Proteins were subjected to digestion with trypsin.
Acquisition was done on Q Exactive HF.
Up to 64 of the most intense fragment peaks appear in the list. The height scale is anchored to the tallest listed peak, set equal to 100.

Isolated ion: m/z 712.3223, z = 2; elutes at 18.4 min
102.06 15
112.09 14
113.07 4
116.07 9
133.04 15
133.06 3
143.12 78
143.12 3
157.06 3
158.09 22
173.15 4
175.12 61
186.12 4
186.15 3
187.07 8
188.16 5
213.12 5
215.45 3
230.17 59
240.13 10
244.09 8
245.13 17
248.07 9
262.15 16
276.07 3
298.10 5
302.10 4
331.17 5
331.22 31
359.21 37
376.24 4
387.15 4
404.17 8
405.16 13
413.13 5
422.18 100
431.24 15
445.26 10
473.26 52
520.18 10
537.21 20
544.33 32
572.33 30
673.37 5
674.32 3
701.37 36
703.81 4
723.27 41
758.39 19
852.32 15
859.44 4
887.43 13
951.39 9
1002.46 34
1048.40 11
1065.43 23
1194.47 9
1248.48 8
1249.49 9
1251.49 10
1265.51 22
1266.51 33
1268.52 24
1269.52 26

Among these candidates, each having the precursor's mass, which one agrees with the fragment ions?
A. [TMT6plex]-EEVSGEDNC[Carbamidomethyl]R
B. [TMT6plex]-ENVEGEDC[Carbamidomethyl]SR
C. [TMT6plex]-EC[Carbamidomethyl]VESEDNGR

[TMT6plex]-ENVEGEDC[Carbamidomethyl]SR, candidate B. The b and y ions that match come to 3 for A, 15 for B and 3 for C.

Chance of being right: 0.99
Matched peaks: y3+ = 422.18, y1+ = 175.12, intact tag = 230.17, b2+ = 473.26, y6+ = 723.27, b1+ = 359.21, b4+ = 701.37, b7+ = 1002.46, a3+ = 544.33, a1+ = 331.22, b3+ = 572.33, y9+ = 1065.43, y1-NH3+ = 158.09, y4+ = 537.21, b5+ = 758.39, y2-NH3+ = 245.13, y2+ = 262.15, y7+ = 852.32, immonium C(cam) = 133.04, immonium E = 102.06, immonium R-NH3 = 112.09, y3-NH3+ = 405.16, b6+ = 887.43, y9-NH3+ = 1048.40, a2+ = 445.26, y4-NH3+ = 520.18, int(C[Carbamidomethyl]S) = 248.07, y8+ = 951.39, y3-H2O+ = 404.17, int(EG) = 187.07, a4+ = 673.37, a6+ = 859.44, prec-NH3++ = 703.81, int(GED) = 302.10, int(DC[Carbamidomethyl]) = 276.07